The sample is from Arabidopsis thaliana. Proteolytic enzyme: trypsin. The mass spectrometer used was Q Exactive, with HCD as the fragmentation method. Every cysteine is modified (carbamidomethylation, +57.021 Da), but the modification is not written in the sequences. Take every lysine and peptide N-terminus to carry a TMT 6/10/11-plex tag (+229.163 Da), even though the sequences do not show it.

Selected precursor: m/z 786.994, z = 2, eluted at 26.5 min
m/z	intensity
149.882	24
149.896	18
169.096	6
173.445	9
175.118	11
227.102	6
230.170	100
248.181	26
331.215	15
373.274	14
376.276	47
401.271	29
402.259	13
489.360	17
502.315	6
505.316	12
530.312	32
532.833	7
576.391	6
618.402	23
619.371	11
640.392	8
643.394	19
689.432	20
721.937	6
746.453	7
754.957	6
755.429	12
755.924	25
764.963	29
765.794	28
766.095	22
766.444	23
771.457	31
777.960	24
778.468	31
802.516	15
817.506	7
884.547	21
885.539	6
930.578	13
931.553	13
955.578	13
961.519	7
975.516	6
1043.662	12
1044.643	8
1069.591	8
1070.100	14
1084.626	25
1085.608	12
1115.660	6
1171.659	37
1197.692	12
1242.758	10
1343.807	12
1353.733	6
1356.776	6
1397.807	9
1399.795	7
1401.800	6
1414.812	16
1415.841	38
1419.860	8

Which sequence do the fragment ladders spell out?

The uncharged mass of the precursor at m/z 786.994 (2+) is 1571.973 Da.

The y ions, taken from the C-terminus, build up from water plus a proton (19.018):
y1 376.276: +357.258 = K(+229.16)
y2 489.360: +113.084 = L/I
y3 618.402: +129.042 = E
y4 689.432: +71.030 = A
y5 802.516: +113.084 = L/I
y6 930.578: +128.062 = Q
y7 1043.662: +113.084 = L/I
y9 1242.758: +199.096 = maybe A + Q; order not shown
From: last y ion; to: whole peptide (MH+); difference: 330.22 = T with the terminal +229.16

b series | from N-terminus | start H+ (1.007):
b1 331.215: +330.208 = T with the terminal +229.16
b2 402.259: +71.044 = A
b3 530.312: +128.053 = Q
b4 643.394: +113.082 = L/I
b5 771.457: +128.063 = Q
b6 884.547: +113.090 = L/I
b7 955.578: +71.031 = A
b8 1084.626: +129.048 = E
b9 1197.692: +113.066 = L/I
From the end of the b ladder to the whole peptide (MH+, less water): 357.28 = K(+229.16)

The match is the peptide TAQLQLAEIK. Its calculated mass is 1571.965 Da. The ladders do not distinguish L from I.

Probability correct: 0.90
Explained peaks:
ion	m/z
y1	376.276
y2	489.360
y3	618.402
y4	689.432
y5	802.516
y6	930.578
y7	1043.662
y9	1242.758
b1	331.215
b2	402.259
b3	530.312
b4	643.394
b5	771.457
b6	884.547
b7	955.578
b8	1084.626
b9	1197.692
a3	502.315
precursor-NH3++	778.468
tag ion	230.170